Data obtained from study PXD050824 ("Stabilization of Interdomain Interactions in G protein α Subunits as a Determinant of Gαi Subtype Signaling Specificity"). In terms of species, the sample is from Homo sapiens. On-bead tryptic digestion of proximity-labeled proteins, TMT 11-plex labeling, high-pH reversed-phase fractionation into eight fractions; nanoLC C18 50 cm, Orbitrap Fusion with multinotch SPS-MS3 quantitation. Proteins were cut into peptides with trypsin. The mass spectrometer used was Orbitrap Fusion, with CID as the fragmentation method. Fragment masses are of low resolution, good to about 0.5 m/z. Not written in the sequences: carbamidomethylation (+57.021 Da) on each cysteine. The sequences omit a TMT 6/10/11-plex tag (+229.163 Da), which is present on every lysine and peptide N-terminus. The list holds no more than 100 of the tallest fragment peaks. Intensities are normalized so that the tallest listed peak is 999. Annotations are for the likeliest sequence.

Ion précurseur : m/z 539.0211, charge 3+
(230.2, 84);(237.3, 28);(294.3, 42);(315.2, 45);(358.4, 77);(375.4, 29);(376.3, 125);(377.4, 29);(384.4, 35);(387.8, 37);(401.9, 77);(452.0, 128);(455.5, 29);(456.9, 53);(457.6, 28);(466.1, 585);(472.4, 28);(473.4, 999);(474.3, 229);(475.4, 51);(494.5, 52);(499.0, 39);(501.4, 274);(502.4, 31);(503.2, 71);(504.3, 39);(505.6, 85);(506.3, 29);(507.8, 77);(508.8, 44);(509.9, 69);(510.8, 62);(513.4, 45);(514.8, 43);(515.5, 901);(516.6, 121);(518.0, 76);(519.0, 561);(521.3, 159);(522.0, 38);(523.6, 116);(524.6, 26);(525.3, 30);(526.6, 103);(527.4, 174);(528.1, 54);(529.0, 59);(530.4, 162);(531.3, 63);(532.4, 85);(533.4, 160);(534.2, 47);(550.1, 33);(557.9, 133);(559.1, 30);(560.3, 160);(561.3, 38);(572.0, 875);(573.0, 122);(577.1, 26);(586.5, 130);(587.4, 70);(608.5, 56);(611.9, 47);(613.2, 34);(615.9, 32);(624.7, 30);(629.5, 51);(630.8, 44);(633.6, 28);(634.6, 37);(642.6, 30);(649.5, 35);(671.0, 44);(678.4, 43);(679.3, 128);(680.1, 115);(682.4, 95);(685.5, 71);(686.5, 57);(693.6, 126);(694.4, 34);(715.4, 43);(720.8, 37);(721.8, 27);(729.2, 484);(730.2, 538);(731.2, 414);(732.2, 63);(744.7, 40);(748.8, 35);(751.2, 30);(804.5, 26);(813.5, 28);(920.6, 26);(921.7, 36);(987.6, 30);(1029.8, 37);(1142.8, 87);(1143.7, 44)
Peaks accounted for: y1 +K 376.3, y2 +P 473.4, y3 +I 586.5, y4 +V 685.5, y5 +Q 813.5, b2 +KQ 715.4, b4++ +SQ 466.1, b5 +V 1029.8, b5++ 515.5, b6 +I 1142.8, b6++ 572.0, prec-H2O+++ 533.4, y1 isotope 377.4, y2 isotope 474.3, b6 isotope 1143.7
Leading candidate: KQSQVIPK
P(correct): 0.99
Modified residues: only the fixed ones; Formula: C65[13C]12H134N15[15N]3O18; Mass error: -1.4 ppm; Bonds covered: 6 of 7; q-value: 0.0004; Protein match: Glutamyl-tRNA(Gln) amidotransferase subunit B, mitochondrial (GATB, O75879); Protein positions: 174-181; Species: Homo sapiens; Observed mass: 1614.041 Da